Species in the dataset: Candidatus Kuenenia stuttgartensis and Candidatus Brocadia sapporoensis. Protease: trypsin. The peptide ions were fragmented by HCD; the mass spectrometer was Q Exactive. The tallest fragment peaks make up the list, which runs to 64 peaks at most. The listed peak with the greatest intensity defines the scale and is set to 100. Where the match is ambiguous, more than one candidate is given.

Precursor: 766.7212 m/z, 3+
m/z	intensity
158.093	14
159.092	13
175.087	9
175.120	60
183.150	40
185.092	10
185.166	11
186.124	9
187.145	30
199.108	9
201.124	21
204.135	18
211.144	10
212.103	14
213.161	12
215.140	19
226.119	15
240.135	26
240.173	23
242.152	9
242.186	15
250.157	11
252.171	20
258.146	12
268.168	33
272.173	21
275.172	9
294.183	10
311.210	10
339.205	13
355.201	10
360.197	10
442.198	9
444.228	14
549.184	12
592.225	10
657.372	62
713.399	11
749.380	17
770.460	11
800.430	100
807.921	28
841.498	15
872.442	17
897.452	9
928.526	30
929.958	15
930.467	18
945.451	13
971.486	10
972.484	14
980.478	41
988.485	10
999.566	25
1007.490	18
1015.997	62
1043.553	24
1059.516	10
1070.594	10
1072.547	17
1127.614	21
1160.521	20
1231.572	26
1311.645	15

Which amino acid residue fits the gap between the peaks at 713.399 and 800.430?
Gap 87.031: serine (S), residue mass 87.032.

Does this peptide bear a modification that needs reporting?
Yes; deamidation on N14.

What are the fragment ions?
175.12 -> y1 +R, 713.40 -> y6, 800.43 -> y7 +S, 972.48 -> y9 +GN[Deamidated], 807.92 -> y14++, 872.44 -> y15++ +E, 929.96 -> y16++ +D, 980.48 -> y17++ +T, 1016.00 -> y18++ +A, 1072.55 -> y19++ +I, 268.17 -> b3 +GPI, 339.21 -> b4 +A, 158.09 -> y1-NH3, 897.45 -> y8-H2O, 971.49 -> y17-H2O++, 1007.49 -> y18-NH3++, 250.16 -> b3-H2O, 240.17 -> a3, 311.21 -> a4, 183.15 -> internal PI-CO, 185.09 -> internal SP, 211.14 -> internal PI, 212.10 -> internal PN, 930.47 -> y16++ isotope

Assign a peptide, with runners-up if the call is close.
GPIATDEFRPIEGN[Deamidated]SPNVVER
Match probability: 95%

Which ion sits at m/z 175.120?
mz=175.120; ion=y1; description=the last residue (R), charge 1+

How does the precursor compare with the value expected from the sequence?
The m/z calculates to 766.7169, so the error is +5.6 ppm.